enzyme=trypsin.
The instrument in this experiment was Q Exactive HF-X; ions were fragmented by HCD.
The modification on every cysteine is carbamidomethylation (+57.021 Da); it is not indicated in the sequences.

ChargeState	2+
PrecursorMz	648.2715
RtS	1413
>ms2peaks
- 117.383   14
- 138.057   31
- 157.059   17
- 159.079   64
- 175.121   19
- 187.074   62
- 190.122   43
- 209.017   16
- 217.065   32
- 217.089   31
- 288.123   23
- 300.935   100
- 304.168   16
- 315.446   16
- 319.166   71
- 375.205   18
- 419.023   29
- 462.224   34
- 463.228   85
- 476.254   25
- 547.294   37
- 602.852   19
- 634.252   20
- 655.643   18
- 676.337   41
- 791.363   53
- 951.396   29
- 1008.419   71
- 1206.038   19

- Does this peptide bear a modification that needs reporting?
  Modifications to report: none.

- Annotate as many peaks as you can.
  159.079 -> a2; 175.121 -> y1; 187.074 -> b2; 288.123 -> b3; 304.168 -> y2; 375.205 -> y3; 476.254 -> y4; 547.294 -> y5; 676.337 -> y6; 791.363 -> y7; 951.396 -> y8; 1008.419 -> y9

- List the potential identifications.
  DATGCDEATAER
Certainty: 0.99
Next best: n/a